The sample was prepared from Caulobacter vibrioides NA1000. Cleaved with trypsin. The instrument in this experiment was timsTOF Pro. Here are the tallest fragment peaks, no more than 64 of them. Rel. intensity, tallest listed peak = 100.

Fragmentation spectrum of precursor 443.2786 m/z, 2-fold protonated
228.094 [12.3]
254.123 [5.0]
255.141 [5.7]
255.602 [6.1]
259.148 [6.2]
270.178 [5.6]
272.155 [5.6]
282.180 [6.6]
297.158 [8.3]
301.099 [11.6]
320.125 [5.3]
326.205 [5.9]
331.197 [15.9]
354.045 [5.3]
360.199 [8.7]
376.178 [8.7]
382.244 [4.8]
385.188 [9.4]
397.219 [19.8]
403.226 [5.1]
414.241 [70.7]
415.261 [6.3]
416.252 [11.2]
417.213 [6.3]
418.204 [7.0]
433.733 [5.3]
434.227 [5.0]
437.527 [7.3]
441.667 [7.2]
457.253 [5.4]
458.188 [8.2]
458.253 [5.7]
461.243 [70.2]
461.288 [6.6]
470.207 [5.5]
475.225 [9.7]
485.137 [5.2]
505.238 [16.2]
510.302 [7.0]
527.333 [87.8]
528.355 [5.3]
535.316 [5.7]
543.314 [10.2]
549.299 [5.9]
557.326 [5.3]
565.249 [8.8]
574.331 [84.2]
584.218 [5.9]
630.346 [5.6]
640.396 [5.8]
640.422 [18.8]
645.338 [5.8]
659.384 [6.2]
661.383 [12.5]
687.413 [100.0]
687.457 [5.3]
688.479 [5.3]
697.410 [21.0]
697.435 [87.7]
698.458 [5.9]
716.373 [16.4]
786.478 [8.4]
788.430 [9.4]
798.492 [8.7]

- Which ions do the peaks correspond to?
  * 360.199 = y4+
* 461.243 = y5+ +T
* 574.331 = y6+ +I
* 687.413 = y7+ +I
* 786.478 = y8+ +V

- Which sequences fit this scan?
    VVIITGAGR [0.99]

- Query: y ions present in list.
  y4, y5, y6, y7 and y8.

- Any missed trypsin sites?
  The peptide contains none.

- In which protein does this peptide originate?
  Enoyl-CoA hydratase (CCNA_00996, A0A0H3C8D1), residues 54 to 62.

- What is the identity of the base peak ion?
  At m/z 687.413: y7+, corresponding to the last 7 residues (IITGAGR), charge 1+.